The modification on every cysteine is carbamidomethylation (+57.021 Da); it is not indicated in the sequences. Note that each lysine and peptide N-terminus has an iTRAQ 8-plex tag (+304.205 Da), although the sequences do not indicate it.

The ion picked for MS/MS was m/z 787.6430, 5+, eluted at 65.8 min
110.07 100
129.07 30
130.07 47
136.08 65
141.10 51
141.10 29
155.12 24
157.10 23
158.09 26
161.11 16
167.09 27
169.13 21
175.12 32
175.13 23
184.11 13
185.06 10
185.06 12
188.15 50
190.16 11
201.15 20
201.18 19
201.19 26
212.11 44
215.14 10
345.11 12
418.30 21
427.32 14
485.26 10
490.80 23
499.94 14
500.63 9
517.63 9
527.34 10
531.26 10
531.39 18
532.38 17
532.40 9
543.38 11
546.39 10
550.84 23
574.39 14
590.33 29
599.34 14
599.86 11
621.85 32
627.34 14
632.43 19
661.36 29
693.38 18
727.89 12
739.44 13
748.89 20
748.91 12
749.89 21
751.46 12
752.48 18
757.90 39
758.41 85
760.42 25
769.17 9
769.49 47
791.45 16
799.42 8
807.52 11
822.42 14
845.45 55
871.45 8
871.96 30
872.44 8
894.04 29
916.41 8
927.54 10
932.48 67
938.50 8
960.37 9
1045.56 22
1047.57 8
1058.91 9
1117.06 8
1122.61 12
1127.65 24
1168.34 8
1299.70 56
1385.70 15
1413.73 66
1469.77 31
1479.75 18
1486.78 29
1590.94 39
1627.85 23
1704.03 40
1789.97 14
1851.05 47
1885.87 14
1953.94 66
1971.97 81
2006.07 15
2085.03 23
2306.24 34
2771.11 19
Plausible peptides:
1. IITHPNFNGNTLDNDIM[Oxidation]LIKLSSPATLNSR	90%
Formula: C158[13C]14H285N47[15N]2O53S
Theoretical neutral mass: 3933.1243 Da
Precursor error: +13.8 ppm
Matched intensity: 33%
Bonds covered: 18 of 29
From protein: Trypsin (P00761)
Taxon: Sus scrofa
Fragment matches: 110.07: immonium H | 175.12: y1 | 418.30: b1 | 490.80: b6 2+ | 531.39: b2 | 590.33: y5 | 632.43: b3 | 661.36: y6 | 739.44: y11 2+ | 748.89: b11-NH3 2+ | 758.41: y7 | 769.49: b4 | 845.45: y8 | 871.45: b13 2+ | 932.48: y9 | 1045.56: y10 | 1127.65: b7 | 1590.94: y12 | 1704.03: y13 | 1851.05: y14 | 1953.94: b15-NH3

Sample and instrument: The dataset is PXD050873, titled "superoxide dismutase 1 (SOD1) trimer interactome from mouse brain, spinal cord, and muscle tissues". Derived from Mus musculus. Recorded for this sample: genotype: wild type; material: skeletal muscle; extract: bead-bound proteins from SOD1 pull-down. The digestion used trypsin. MS/MS acquired on 5800 TOF/TOF.